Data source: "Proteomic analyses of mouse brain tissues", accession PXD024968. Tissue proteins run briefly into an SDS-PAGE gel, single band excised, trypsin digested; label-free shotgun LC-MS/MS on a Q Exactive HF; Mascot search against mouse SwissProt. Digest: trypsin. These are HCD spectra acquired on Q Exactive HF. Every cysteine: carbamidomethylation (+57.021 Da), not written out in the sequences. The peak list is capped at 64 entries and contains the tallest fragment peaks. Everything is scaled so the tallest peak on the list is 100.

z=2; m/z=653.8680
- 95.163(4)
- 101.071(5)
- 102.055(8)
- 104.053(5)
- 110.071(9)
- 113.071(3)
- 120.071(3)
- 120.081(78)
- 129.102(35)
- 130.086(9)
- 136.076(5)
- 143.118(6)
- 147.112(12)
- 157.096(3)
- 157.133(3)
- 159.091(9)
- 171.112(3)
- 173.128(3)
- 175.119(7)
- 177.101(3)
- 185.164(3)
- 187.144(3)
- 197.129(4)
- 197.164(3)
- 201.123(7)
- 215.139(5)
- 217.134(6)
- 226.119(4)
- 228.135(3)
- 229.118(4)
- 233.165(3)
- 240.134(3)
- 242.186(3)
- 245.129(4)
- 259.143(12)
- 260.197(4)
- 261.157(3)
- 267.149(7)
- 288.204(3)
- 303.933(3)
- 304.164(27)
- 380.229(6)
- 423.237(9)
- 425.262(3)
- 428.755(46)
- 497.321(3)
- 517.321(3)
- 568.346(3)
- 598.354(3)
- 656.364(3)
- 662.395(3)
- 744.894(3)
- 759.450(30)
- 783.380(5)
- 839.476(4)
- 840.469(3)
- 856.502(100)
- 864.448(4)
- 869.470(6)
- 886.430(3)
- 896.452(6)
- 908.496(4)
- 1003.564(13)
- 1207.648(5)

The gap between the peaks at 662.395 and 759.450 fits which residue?
The two peaks differ by 97.055; this matches proline (P), residue mass 97.053.

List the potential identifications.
{"VGFFPPNFIIR": "high, 99%"}

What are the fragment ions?
175.12 (y1), 288.20 (y2), 662.40 (y5), 759.45 (y6), 380.23 (y6++), 856.50 (y7), 428.76 (y7++), 1003.56 (y8), 1207.65 (y10), 157.10 (b2), 304.16 (b3), 839.48 (y7-NH3), 129.10 (a2), 217.13 (int. FP-CO), 233.17 (int. FI-CO), 245.13 (int. FP), 261.16 (int. FI), 120.08 (F immonium)

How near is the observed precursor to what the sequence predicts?
m/z calculated: 653.8690. Resulting error: -1.5 ppm.